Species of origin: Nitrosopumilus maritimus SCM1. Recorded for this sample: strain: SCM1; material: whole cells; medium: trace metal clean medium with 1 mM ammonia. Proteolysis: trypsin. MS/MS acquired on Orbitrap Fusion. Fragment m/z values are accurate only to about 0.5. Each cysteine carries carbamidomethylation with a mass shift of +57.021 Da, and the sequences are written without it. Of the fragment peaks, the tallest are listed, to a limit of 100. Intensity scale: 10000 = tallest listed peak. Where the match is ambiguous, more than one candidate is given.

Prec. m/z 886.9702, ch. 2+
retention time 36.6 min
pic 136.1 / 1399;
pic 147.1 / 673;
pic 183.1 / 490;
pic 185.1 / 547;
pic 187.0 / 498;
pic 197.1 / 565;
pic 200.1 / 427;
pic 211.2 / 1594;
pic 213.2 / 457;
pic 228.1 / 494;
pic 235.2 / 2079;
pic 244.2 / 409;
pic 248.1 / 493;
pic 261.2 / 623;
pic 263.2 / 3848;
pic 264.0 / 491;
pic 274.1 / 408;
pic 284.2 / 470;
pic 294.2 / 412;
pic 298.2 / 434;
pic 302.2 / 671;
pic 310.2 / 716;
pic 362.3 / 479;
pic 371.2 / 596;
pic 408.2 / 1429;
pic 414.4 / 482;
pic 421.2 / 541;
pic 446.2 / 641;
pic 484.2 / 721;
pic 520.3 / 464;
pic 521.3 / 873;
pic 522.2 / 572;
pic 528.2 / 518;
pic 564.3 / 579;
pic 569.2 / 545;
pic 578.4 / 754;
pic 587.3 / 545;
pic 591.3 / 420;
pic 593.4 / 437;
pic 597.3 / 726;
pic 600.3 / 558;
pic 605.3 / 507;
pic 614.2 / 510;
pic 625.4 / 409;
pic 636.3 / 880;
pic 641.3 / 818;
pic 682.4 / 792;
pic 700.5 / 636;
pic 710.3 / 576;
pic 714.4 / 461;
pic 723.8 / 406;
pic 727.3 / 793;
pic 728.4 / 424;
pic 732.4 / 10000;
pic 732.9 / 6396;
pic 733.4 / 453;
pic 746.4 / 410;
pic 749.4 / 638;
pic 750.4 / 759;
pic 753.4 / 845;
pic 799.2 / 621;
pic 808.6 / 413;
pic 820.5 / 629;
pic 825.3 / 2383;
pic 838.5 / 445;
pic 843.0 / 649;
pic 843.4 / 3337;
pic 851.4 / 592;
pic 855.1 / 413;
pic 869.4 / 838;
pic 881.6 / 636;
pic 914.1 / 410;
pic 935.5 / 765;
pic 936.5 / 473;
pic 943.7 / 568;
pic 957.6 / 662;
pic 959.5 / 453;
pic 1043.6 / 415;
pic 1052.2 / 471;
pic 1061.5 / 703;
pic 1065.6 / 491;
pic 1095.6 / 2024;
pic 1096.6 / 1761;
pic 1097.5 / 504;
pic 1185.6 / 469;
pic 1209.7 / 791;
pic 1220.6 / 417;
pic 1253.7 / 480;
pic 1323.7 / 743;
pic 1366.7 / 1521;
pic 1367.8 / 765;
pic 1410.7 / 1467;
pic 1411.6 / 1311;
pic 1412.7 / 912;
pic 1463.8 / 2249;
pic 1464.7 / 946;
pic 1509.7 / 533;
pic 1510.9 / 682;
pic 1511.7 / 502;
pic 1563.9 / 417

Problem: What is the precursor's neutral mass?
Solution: The neutral mass is 1771.926 Da, from (m/z − 1.00728) × 2.

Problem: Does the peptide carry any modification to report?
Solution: No modifications to list.

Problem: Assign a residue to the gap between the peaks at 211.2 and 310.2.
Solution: The difference is 99.0, which corresponds to valine (V), residue mass 99.1.

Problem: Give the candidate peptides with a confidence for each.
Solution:
* LPVPPGFTITTEVCNK (99%)

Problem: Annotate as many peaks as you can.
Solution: 147.1 y1, 261.2 y2, 421.2 y3, 520.3 y4, 750.4 y6, 851.4 y7, 1065.6 y9, 1366.7 y12, 1463.8 y13, 732.4 y13 2+, 211.2 b2, 310.2 b3, 1253.7 b12, 244.2 y2-NH3, 183.1 a2, 1367.8 y12 isotope, 1464.7 y13 isotope

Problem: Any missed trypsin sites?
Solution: There are none.

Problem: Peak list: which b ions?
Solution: b2, b3 and b12.

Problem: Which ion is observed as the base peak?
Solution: m/z 732.4 represents y13 2+, namely the last 13 residues (PPGFTITTEVCNK), charge 2+.